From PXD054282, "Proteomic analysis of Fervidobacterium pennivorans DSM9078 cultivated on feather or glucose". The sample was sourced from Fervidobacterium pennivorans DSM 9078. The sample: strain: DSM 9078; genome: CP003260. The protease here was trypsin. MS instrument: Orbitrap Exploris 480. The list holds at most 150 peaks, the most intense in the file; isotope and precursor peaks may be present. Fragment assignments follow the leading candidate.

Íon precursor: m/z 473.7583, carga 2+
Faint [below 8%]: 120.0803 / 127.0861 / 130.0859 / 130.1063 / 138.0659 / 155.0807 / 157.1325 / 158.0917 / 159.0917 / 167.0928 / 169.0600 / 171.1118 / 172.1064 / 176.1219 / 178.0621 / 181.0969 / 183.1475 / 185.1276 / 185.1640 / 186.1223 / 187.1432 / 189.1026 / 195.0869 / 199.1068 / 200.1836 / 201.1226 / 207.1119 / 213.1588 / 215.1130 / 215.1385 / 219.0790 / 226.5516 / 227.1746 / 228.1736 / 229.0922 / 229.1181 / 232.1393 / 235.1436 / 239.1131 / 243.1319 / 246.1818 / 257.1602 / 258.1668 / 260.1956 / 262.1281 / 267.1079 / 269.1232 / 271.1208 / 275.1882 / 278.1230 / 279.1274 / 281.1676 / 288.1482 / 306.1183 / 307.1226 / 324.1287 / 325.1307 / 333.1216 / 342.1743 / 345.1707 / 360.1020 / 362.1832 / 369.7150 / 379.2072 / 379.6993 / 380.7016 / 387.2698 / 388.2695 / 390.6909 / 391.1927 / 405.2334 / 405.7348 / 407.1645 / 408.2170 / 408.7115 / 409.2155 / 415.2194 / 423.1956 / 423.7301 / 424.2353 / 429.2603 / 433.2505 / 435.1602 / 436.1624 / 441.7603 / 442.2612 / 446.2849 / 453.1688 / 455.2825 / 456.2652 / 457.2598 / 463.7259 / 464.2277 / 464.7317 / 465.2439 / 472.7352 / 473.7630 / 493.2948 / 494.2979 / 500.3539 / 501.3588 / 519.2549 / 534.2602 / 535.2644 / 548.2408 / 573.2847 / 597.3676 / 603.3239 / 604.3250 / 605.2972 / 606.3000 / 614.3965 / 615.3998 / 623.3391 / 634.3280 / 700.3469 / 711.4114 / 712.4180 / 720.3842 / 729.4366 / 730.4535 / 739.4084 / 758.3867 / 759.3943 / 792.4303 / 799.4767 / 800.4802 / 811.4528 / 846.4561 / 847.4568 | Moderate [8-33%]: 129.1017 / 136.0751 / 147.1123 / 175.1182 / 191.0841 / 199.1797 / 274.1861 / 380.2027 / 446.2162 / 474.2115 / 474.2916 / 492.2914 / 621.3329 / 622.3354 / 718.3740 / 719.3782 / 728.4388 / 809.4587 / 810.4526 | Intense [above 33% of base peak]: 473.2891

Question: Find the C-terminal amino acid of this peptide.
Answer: Residue: arginine (R).

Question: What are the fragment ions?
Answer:
y1	175.1182
y2	274.1861
y3	387.2698
y4	500.3539
y5	614.3965
y6	728.4388
y7	799.4767
b2	219.0790
b3	333.1216
y1-NH3	158.0917
y2-NH3	257.1602
y5-NH3	597.3676
y6-NH3	711.4114
b2-CH4SO	155.0807
b3-CH4SO	269.1232
a2	191.0841
precursor-CH4SO++	441.7603
precursor-NH3++	465.2439
internal NNL	342.1743
y1 isotope	176.1219
y2 isotope	275.1882
y3 isotope	388.2695
precursor-CH4SO++ isotope	442.2612
y4 isotope	501.3588
y5 isotope	615.3998
y6-NH3 isotope	712.4180
y6 isotope	729.4366
y7 isotope	800.4802

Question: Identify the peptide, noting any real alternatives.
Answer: M(ox)ANNLIVR 99%

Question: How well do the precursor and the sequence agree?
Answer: With a calculated m/z of 473.7606, the error comes to -4.8 ppm.